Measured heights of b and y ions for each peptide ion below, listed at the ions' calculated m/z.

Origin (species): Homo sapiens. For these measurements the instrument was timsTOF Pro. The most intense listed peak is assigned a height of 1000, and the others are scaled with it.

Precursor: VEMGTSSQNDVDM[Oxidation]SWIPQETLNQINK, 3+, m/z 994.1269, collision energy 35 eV
[592.82,1000] "y10++"
[649.36,842] "y11++"
[830.47,538] "y7+"
[616.34,521] "y5+"
[859.43,521] "y14++"
[374.24,263] "y3+"
[1184.63,257] "y10+"

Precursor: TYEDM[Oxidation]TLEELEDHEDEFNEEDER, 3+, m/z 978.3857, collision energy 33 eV
[1032.40,1000] "y16++"
[304.16,991] "y2+"
[903.36,792] "y14++"
[846.82,678] "y13++"
[1241.52,661] "b10+"
[1335.02,609] "y21++"
[757.27,565] "b6+"
[1139.47,539] "y18++"
[724.78,443] "y11++"
[1182.45,244] "y9+"

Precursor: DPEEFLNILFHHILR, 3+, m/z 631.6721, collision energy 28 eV
[711.92,1000] "y11++"
[524.82,841] "y8++"
[822.47,732] "y6+"
[342.13,703] "b3+"
[618.24,681] "b5+"
[840.96,645] "y13++"
[638.39,638] "y10++"
[401.29,623] "y3+"
[471.17,602] "b4+"
[935.56,602] "y7+"
[776.44,580] "y12++"
[581.85,565] "y9++"
[1048.64,529] "y8+"
[845.37,420] "b7+"
[538.35,391] "y4+"
[675.40,384] "y5+"